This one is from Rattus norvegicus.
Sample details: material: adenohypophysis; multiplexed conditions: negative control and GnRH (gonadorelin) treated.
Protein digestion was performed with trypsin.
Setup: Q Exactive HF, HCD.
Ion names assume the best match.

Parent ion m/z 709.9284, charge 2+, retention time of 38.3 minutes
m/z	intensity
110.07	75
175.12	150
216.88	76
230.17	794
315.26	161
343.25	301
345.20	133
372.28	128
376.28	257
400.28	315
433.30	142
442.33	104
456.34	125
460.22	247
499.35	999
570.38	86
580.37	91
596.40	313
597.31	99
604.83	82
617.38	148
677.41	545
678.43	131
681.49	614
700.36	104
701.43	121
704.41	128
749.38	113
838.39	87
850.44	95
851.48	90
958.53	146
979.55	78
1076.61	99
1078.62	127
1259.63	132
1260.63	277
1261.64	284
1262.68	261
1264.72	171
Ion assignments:
| m/z | ion |
|---|---|
| 376.28 | y(1) |
| 850.44 | y(5) |
| 1076.61 | y(7) |
| 343.25 | b(1) |
| 456.34 | b(2) |
| 315.26 | a(1) |
| 230.17 | tag ion |
Likeliest peptide: (+229.16)-ILLSEEEK(+229.16)
Certainty: uncertain
Other contenders: (+229.16)-ILLMDNNK(+229.16) [outside chance]
Measured neutral mass: 1417.842 Da